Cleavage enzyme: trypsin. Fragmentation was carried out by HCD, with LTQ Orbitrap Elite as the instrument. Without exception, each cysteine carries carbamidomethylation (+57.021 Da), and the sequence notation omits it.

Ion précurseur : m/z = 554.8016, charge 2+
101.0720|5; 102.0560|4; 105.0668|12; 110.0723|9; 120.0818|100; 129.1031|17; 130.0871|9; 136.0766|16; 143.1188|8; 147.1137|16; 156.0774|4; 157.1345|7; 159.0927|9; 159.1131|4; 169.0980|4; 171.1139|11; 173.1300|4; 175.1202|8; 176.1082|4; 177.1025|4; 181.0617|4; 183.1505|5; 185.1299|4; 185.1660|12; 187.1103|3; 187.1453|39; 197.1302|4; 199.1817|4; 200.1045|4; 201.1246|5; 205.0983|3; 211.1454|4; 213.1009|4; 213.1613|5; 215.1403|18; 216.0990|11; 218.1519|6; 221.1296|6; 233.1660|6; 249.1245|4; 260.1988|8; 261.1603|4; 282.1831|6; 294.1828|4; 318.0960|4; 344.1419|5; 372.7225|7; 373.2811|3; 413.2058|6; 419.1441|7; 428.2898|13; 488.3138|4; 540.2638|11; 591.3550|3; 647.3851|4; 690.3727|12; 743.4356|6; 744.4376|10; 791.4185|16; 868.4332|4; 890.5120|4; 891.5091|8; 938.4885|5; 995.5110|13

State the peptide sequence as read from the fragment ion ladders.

The precursor m/z of 554.8016 at charge 2+ translates to a neutral mass of 1107.589 Da.

With water plus a proton (19.018) as the starting point, the y ladder from the C-terminus reads:
y1 147.1137: +128.0959 = K
y2 260.1988: +113.0851 = L/I
y3 373.2811: +113.0823 = L/I
y4 488.3138: +115.0327 = D
y6 690.3727: +202.0589 = a gap, perhaps A + M, or D + S
y7 791.4185: +101.0458 = T
y8 938.4885: +147.0700 = F
y9 995.5110: +57.0225 = G
Final y -> MH+: 113.08 = L/I

The steps fix LGFT[202.0589 Da]DLLK, where a mass stands for residues that they leave open. L is written for L/I.

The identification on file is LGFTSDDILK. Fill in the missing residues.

Gap 202.0589 -> SD (202.059)
The whole peptide comes to 1107.581 Da, against 1107.589 measured.

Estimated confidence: 99%
Fragment assignments:
- imm F, 120.0818
- y1-H2O+, 129.1031
- y1-NH3+, 130.0871
- a2+, 143.1188
- y1+, 147.1137
- b2+, 171.1139
- y2+, 260.1988
- SDD internal, 318.0960
- y3+, 373.2811
- TSDD internal, 419.1441
- y4+, 488.3138
- y6+, 690.3727
- y7+, 791.4185
- y8+, 938.4885
- y9+, 995.5110